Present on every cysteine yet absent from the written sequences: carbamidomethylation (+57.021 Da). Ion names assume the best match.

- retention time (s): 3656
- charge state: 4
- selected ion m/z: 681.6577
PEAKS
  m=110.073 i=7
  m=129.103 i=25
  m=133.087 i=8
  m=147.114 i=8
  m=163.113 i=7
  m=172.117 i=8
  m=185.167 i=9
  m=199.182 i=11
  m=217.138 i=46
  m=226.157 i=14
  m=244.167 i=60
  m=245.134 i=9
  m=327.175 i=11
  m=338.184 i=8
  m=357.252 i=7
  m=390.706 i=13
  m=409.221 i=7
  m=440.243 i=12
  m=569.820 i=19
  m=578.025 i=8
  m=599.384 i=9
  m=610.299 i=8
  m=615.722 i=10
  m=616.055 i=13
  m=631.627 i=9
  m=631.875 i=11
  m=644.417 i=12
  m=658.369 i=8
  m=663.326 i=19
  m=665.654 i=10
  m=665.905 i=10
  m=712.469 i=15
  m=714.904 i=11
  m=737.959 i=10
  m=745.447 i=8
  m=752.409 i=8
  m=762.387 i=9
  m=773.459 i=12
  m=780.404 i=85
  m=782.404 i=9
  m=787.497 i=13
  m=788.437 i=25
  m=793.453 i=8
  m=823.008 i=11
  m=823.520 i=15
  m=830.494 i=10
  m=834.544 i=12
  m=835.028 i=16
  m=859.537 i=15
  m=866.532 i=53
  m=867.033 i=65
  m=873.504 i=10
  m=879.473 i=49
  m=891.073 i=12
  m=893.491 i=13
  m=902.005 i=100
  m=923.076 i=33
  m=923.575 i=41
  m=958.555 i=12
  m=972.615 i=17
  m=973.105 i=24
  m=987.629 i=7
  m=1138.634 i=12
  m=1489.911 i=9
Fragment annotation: y_1 = 147.114, y_2 = 244.167, y_3 = 357.252, y_5 = 599.384, y_6 = 712.469, y_7 = 859.537, y_8 = 987.629, y_12^2 = 737.959, y_13^2 = 787.497, y_14^2 = 823.008, y_15^2 = 866.532, y_15^3 = 578.025, y_16^2 = 923.076, y_16^3 = 615.722, y_17^2 = 972.615, y_23^4 = 631.627, b_3 = 338.184, b_4 = 409.221, b_6 = 610.299, b_8 = 780.404, b_8^2 = 390.706, b_9 = 879.473, b_9^2 = 440.243, y_1-18 = 129.103, y_2-18 = 226.157, y_16-64^2 = 891.073, b_7-18 = 663.326, b_8-18 = 762.387, a_8 = 752.409, parent-64^4 = 665.654, imm. H = 110.073, y_16^3+i = 616.055, y_23^4+i = 631.875, parent-64^4+i = 665.905, y_15^2+i = 867.033, y_16^2+i = 923.575
Sequences that fit:
1. LSHANSAVVLSAVKVLM[+15.9949]KFLELLPK (99%)
Mods: oxidation on M17
Formula: C126H215N31O33S
Protein: AP-2 complex subunit beta (AP2B1, P63010)
Location: 248-272
Taxon: Homo sapiens
Neutral mass: 2722.602 Da
Residues the ladder does not order: L1-S2, N5-S6, A7-V8, K14-M17, E21-L22

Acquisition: Species: Homo sapiens. The peptides come from proteins digested with trypsin. The fragmentation method was HCD.